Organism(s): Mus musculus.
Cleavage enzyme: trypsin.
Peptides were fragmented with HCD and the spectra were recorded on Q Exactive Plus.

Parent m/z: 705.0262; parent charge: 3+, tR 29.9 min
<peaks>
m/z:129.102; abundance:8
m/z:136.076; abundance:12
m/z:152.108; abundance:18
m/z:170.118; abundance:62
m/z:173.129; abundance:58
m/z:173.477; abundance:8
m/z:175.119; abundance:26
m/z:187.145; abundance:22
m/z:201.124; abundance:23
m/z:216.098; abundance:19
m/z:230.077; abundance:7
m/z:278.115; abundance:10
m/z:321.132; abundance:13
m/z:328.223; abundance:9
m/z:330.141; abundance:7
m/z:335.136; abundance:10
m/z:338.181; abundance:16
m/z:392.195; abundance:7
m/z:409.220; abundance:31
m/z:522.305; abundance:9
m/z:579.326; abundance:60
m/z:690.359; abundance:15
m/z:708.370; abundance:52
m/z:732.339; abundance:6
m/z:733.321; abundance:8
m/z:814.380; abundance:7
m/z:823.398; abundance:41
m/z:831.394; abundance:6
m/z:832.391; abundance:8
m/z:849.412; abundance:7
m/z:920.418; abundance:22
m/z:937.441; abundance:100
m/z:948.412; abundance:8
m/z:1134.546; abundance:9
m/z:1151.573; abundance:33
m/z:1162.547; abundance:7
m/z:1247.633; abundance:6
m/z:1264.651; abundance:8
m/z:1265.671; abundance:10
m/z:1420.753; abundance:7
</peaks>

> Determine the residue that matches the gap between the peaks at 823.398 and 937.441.
The interval measures 114.043 and matches asparagine (N), residue mass 114.043.

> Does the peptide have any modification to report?
Yep: hydroxyisobutyrylation on K10.

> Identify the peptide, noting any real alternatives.
SLSQNYGVLK(+86.04)NDEGIAYR, probability 90%

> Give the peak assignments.
y8: 937.441
y5: 579.326
a2: 173.129
y6: 708.370
y7: 823.398
y9: 1151.573
y3: 409.220
y1: 175.119
b2: 201.124
y8-NH3: 920.418
int SQ: 216.098
y2: 338.181
y6-H2O: 690.359
immonium Y: 136.076
int NYG: 335.136
int NY: 278.115
y9-NH3: 1134.546
int LK(+86.04): 328.223
y4: 522.305
y10: 1264.651
b8-NH3: 832.391
b7-NH3: 733.321
b8: 849.412
int SQN: 330.141
int ND: 230.077
y3-NH3: 392.195
y12: 1420.753
b8-H2O: 831.394
b7-H2O: 732.339
y10-NH3: 1247.633

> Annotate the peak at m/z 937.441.
mz=937.441; ion=y8; description=the last 8 residues (NDEGIAYR), charge 1+

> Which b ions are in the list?
b2 and b8.

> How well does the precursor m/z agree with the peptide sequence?
m/z (calc) = 705.0235; error = +3.8 ppm.

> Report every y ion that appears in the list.
y1, y2, y3, y4, y5, y6, y7, y8, y9, y10 and y12.